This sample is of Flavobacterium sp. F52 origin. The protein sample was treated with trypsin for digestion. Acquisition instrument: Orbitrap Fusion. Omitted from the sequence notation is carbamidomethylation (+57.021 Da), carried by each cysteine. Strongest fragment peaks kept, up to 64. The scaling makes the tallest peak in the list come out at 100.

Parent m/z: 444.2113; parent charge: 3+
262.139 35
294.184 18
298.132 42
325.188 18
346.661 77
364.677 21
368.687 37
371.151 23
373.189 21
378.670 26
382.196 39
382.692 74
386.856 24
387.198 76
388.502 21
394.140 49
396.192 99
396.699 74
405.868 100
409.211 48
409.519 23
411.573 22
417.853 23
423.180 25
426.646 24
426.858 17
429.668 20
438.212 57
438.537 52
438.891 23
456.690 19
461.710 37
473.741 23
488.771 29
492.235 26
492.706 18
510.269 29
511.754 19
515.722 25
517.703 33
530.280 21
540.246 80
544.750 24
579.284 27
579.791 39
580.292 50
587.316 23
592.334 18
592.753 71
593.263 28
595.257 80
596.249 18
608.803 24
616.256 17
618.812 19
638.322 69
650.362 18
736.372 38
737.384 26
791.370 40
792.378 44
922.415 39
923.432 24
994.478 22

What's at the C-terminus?
Lysine (K)

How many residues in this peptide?
A total of 11 residues.

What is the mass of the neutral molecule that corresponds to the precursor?
First m/z − 1.00728, then × 3: 1329.612 Da.

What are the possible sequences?
DGHREPVMFDK (confidence 99%)

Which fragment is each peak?
* 262.14 = y_2
* 409.21 = y_3
* 540.25 = y_4
* 736.37 = y_6
* 368.69 = y_6²⁺
* 579.79 = y_9²⁺
* 405.87 = y_10³⁺
* 595.26 = b_5
* 298.13 = b_5²⁺
* 346.66 = b_6²⁺
* 791.37 = b_7
* 396.19 = b_7²⁺
* 922.42 = b_8
* 461.71 = b_8²⁺
* 592.75 = b_10²⁺
* 438.21 = precursor-H2O³⁺
* 438.54 = precursor-NH3³⁺
* 394.14 = int MFD
* 580.29 = y_9²⁺ iso1